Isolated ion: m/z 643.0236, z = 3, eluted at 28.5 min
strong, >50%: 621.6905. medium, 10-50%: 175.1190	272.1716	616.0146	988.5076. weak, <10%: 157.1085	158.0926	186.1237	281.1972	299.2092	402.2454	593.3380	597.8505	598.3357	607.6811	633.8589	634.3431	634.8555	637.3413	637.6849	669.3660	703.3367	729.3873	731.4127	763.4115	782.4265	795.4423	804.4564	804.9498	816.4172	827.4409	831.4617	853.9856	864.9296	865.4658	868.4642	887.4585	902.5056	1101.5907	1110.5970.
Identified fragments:
ion	m/z
y1 +R	175.1190
y3 +QV	402.2454
y6 +PTE	729.3873
b6	669.3660
b13^2+	763.4115
b14^2+ +Q	827.4409
y1-H2O	157.1085
y1-NH3	158.0926
y7-NH3	868.4642
parent-CH4SO^3+	621.6905
parent-NH3^3+	637.3413
Candidates:
1. RVAVNEM(+15.99)LIRPTEQVR, 0.90
Modifications: oxidation on M7; Share of listed intensity explained: 47%; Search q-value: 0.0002; Measured neutral mass: 1926.049 Da

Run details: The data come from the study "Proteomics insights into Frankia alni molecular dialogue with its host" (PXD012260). Species of origin: Frankia alni ACN14a. Sample conditions: strain: ACN14a. Digestion was done with trypsin. The instrument used was Q Exactive.